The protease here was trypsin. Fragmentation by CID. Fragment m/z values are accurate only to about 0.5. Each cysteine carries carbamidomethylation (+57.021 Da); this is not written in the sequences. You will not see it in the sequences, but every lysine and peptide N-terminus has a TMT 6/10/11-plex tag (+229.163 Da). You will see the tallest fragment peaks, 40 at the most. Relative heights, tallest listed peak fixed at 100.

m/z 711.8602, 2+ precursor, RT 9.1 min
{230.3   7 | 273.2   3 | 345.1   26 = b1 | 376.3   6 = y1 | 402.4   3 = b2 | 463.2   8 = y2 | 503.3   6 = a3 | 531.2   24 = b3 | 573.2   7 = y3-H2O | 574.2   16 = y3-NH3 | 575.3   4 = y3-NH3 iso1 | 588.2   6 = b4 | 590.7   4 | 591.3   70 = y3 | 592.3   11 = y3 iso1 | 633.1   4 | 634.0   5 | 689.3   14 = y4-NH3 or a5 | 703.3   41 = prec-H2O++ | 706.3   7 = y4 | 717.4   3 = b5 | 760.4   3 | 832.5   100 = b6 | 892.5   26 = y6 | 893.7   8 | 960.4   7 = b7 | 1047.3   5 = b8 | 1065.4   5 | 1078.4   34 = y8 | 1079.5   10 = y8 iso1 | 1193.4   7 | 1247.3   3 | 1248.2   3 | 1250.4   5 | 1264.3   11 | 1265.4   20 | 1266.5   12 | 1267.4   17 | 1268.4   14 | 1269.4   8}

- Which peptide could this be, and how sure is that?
  DGEGEDQSK
How sure: confident

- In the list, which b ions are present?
  b1, b2, b3, b4, b5, b6, b7 and b8.

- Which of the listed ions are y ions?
  y1, y2, y3, y4, y6 and y8.

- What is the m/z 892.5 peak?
  That peak, m/z 892.5, is y6: the last 6 residues (GEDQSK), charge 1+.